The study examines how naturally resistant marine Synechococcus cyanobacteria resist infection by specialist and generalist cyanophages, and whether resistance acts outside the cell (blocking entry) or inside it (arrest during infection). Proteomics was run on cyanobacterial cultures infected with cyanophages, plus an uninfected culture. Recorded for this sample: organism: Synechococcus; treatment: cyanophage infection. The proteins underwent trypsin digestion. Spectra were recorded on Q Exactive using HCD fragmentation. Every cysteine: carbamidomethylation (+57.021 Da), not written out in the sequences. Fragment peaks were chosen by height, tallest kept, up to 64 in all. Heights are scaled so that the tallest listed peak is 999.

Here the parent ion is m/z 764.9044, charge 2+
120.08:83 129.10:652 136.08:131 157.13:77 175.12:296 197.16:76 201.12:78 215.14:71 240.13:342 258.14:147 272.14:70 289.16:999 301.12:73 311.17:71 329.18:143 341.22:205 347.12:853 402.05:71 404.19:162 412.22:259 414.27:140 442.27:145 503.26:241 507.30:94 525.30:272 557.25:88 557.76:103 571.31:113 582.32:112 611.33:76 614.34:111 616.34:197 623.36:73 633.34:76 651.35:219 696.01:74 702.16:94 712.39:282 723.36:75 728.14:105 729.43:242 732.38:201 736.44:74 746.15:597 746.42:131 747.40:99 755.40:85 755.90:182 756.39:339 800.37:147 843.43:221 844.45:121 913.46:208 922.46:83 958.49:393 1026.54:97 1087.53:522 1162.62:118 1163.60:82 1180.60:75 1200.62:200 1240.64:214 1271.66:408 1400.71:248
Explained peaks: 175.12 is y1, 240.13 is b2-H2O, 258.14 is b2, 272.14 is y2-NH3, 289.16 is y2, 311.17 is b3-H2O, 329.18 is b3, 404.19 is y3, 414.27 is a4, 442.27 is b4, 503.26 is y4, 571.31 is b5, 616.34 is y5, 729.43 is y6, 755.90 is p-H2O(2+), 756.39 is p-NH3(2+), 800.37 is b7, 844.45 is y7, 913.46 is b8, 958.49 is y8, 1026.54 is b9, 1087.53 is y9, 1200.62 is y10, 1240.64 is b11, 1271.66 is y11, 1400.71 is y12
Peptide candidates: {"KEAIENDLIVDNR": 0.65, "KEALENDLIVDNR": 0.30}
I/L variants: identical fragment masses.